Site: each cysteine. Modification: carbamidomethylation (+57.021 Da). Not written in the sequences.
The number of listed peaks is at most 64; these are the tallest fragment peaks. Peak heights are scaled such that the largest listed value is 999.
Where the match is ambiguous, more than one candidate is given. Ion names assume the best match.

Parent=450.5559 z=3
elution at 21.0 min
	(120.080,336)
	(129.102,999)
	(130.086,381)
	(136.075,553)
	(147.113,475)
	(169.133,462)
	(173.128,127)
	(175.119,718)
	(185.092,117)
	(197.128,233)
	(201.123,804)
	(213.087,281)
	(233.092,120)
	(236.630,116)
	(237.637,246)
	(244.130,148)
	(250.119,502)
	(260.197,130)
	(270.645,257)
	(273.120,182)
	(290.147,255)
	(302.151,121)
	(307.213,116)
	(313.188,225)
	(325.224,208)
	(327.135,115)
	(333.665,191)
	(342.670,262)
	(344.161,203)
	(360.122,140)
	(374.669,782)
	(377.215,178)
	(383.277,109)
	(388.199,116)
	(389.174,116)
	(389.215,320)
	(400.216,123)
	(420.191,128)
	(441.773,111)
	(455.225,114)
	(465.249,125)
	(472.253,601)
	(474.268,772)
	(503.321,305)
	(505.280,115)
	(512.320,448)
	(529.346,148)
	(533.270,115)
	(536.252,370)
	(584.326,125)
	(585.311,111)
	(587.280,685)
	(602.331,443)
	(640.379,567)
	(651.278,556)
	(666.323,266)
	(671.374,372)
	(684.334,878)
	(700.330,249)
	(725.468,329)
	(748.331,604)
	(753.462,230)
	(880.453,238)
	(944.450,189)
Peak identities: [(136.08, "immonium Y"), (175.12, "y1"), (250.12, "a2"), (273.12, "y2-17"), (290.15, "y2"), (325.22, "int. KPV"), (342.67, "y6-64^2+"), (360.12, "int. PDM(ox)"), (374.67, "y6^2+"), (388.20, "b3-18"), (389.22, "y3"), (472.25, "y4-64"), (536.25, "y4"), (584.33, "b5-18"), (587.28, "y5-64"), (602.33, "b5"), (651.28, "y5"), (684.33, "y6-64"), (748.33, "y6"), (880.45, "y8-64"), (944.45, "y8")]
Top candidate: NYKPVPDM(ox)VDR
ID confidence: confident
Modifications: oxidation on M8; Elemental formula: C58H92N16O19S; Calculated mass: 1348.6445 Da; Precursor error: +1.0 ppm; Share of listed intensity explained: 44%; Protein's organism: Pisum sativum; Neutral mass: 1348.646 Da; Stretches of unproven order: N1-K3, P4-V5

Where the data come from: The sample was prepared from Lathyrus oleraceus. Recorded for this sample: material: chloroplast membrane fraction; extract: sucrose gradient membrane fraction, in-gel tryptic digest. Proteins were cut into peptides with trypsin. Run on Orbitrap Eclipse.